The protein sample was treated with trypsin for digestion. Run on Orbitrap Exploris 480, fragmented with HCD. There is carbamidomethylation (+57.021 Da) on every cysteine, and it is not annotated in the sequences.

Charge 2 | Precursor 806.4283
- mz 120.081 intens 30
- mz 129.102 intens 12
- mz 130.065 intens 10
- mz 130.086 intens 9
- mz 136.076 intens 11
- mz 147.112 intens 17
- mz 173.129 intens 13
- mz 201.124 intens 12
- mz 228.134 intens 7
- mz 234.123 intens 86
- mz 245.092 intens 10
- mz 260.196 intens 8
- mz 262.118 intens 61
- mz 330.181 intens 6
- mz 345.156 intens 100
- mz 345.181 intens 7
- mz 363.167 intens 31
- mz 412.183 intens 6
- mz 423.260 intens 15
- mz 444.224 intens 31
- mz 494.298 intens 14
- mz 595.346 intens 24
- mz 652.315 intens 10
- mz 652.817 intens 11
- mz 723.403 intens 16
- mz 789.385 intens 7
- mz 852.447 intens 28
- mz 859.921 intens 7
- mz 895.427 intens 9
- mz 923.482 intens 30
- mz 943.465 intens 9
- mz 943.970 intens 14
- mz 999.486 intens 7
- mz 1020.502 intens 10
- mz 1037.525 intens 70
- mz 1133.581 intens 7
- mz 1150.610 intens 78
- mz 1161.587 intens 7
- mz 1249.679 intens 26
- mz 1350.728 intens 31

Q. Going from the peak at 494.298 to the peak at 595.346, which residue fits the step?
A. Gap of 101.048 observed, consistent with residue mass 101.048 for threonine (T).

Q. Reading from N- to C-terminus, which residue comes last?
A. K, lysine.

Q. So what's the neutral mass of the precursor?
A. First m/z − 1.00728, then × 2: 1610.842 Da.

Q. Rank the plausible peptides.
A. NFTVINAEQTAYLK, fairly confident

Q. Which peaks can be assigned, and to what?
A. 147.11 is y1, 260.20 is y2, 423.26 is y3, 494.30 is y4, 595.35 is y5, 723.40 is y6, 852.45 is y7, 923.48 is y8, 1037.53 is y9, 1150.61 is y10, 1249.68 is y11, 1350.73 is y12, 262.12 is b2, 363.17 is b3, 129.10 is y1-H2O, 130.09 is y1-NH3, 1020.50 is y9-NH3, 1133.58 is y10-NH3, 245.09 is b2-NH3, 345.16 is b3-H2O, 444.22 is b4-H2O, 999.49 is b9-H2O, 234.12 is a2, 173.13 is int(TV-CO), 201.12 is int(TV), 228.13 is int(IN), 120.08 is imm F, 136.08 is imm Y